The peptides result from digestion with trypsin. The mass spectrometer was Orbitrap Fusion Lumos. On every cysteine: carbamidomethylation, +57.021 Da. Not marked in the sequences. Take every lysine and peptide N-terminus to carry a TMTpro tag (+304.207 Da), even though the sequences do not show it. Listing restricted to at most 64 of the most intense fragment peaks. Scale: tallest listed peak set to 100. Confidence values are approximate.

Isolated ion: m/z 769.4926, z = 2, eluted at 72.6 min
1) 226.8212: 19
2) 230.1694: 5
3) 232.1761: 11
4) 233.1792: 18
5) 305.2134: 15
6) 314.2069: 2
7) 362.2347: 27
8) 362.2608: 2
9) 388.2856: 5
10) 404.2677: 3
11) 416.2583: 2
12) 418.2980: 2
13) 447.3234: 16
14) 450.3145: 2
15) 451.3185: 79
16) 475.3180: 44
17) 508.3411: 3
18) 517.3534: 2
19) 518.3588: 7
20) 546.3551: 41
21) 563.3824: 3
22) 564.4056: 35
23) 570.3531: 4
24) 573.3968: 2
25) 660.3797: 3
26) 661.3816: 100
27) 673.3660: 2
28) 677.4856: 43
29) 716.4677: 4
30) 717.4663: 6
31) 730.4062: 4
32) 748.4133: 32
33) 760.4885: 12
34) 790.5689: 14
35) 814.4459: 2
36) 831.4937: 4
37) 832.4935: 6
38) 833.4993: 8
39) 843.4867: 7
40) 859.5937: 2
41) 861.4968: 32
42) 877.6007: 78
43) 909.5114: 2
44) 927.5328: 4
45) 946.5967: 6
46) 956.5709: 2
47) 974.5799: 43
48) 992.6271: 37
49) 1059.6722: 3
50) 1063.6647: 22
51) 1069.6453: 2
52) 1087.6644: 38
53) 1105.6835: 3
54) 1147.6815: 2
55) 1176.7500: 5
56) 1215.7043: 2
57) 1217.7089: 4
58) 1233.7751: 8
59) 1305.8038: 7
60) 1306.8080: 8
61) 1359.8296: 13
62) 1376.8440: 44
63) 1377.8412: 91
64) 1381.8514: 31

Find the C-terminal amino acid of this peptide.
Lysine, symbol K.

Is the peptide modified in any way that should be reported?
Reportable modification: yes; deamidation on N4.

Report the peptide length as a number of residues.
Number of residues: 9.

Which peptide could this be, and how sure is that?
GIAN[Deamidated]SILIK, probability 0.99

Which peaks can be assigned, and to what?
305.2134 [cleaved tag] | 314.2069 [int(SIL)] | 362.2347 [b1] | 447.3234 [a2] | 451.3185 [y1] | 475.3180 [b2] | 518.3588 [a3] | 546.3551 [b3] | 564.4056 [y2] | 661.3816 [b4] | 677.4856 [y3] | 730.4062 [b5-H2O] | 748.4133 [b5] | 760.4885 [prec-H2O(2+)] | 790.5689 [y4] | 833.4993 [a6] | 843.4867 [b6-H2O] | 859.5937 [y5-H2O] | 861.4968 [b6] | 877.6007 [y5] | 956.5709 [b7-H2O] | 974.5799 [b7] | 992.6271 [y6] | 1059.6722 [a8] | 1063.6647 [y7] | 1069.6453 [b8-H2O] | 1087.6644 [b8] | 1176.7500 [y8]